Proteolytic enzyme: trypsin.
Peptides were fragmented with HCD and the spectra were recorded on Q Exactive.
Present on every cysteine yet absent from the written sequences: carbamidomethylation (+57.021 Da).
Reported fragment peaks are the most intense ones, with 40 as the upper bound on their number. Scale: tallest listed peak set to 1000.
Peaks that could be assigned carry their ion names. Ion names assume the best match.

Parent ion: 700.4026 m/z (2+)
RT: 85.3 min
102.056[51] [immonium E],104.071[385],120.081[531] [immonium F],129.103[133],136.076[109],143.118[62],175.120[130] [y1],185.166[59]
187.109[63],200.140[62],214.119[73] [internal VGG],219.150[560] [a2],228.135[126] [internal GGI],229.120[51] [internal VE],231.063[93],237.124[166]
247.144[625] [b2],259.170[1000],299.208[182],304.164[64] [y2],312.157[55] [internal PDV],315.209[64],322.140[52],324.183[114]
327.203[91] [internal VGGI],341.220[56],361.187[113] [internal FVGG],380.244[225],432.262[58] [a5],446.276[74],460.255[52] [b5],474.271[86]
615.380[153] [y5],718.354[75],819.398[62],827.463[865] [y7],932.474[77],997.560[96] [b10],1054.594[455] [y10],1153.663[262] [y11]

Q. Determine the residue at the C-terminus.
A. Arginine, written R.

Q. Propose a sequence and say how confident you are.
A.
1) VFVGGIPDVLVER, high, 99%

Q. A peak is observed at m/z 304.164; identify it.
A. Identity of m/z 304.164: y2 - the last 2 residues (ER), charge 1+.